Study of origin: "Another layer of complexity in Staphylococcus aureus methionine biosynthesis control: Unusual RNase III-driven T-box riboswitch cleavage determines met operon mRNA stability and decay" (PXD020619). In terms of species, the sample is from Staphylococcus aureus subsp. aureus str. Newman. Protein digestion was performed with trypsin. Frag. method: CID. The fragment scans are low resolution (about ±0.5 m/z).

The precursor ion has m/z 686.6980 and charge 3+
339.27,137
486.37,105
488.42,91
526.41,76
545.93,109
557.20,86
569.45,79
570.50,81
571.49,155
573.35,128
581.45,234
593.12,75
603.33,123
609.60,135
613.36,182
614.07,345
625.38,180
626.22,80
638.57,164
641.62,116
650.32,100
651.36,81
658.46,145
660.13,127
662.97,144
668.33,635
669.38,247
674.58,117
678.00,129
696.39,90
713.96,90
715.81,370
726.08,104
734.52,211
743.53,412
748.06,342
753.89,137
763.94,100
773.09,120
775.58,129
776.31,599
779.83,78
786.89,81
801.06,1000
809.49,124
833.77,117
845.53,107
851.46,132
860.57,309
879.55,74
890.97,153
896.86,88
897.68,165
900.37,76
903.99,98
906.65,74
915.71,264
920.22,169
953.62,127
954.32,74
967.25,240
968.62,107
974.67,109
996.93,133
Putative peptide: DTK[Label:13C(6)15N(2)]DEVLPALAYFTFSPK[Label:13C(6)15N(2)] - 0.99
Monoisotopic mass: 2057.0692 Da; Precursor error: +1.4 ppm; Explained intensity: 20%; Cleavages seen: 9 of 17; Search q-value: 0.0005
Fragment ions:
- 339.27: y3
- 486.37: y4
- 545.93: b10^2
- 581.45: b11^2
- 625.38: y11^2
- 662.97: b12^2
- 696.39: b6
- 734.52: y6
- 809.49: b7
- 860.57: b15^2
- 879.55: y7-18
- 897.68: y7
- 903.99: b16^2
- 906.65: b8
- 968.62: y8